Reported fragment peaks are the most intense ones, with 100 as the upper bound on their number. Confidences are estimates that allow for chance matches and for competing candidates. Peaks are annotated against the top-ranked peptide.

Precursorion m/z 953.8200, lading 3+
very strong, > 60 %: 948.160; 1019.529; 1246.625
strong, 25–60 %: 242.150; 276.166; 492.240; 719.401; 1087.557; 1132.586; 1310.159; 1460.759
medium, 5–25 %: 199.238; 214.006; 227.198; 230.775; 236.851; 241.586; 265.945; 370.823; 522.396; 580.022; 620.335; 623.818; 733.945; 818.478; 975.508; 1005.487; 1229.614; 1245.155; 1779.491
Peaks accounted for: y2 (276.166); y4 (492.240); y5 (620.335); y6 (719.401); y7 (818.478); y10 (1132.586); y11 (1246.625); y11^2 (623.818); y17^2 (975.508); y19^2 (1087.557); y22^2 (1245.155); b2 (242.150); y11-17 (1229.614); b9-18 (1005.487); precursor-17^3 (948.160)
Sequence: LQESEVHSIYTLNVNGQEVVKSETR
Confidence in the match: 90%
Alternatives: none
Formula: C122H199N35O44; Monoisotopic mass: 2858.4410 Da; Explained intensity: 66%; From protein: Vitellogenin-3 (vit-3, Q9N4J2); Location: 247-271; Observed mass: 2858.438 Da; Order not fixed by the main ion series: L1-Q2, S4-V6, H7-S8, I9-V14, G16-E18, S22-E23, T24-R25

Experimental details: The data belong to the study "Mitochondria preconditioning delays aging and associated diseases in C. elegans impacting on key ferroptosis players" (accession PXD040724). Species of origin: Caenorhabditis elegans. Conditions of this sample: material: whole worms; extract: tryptic digest of worm lysate. The protease here was trypsin. The mass spectrometer was Q Exactive.